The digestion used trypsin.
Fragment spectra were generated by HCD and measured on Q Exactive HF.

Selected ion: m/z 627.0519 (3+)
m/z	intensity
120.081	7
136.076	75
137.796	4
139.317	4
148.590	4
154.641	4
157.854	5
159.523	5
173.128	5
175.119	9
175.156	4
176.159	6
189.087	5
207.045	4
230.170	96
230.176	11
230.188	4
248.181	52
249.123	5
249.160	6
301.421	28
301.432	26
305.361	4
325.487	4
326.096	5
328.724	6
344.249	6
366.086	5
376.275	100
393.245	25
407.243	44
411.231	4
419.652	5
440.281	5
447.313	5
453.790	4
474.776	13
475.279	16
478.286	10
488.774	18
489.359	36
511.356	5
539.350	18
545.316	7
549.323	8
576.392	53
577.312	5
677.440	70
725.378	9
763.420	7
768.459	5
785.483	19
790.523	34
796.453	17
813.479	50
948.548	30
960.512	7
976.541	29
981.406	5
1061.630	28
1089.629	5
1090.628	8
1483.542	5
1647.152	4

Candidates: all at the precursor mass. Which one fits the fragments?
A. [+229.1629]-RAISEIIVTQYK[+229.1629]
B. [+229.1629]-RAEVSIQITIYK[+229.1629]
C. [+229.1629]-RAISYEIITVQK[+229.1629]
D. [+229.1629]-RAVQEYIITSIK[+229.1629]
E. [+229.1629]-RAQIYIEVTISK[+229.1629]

Option D.

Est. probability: 0.99
Labelled peaks: 376.275 (y1 +K[+229.1629]) | 489.359 (y2 +I) | 576.392 (y3 +S) | 677.440 (y4 +T) | 790.523 (y5 +I) | 813.479 (b5) | 407.243 (b5(2+)) | 976.541 (b6 +Y) | 488.774 (b6(2+)) | 1089.629 (b7 +I) | 545.316 (b7(2+)) | 440.281 (b2-17) | 539.350 (b3-17) | 796.453 (b5-17) | 785.483 (a5) | 948.548 (a6) | 1061.630 (a7) | 189.087 (int. TS) | 136.076 (Imm-Y) | 230.170 (cleaved tag)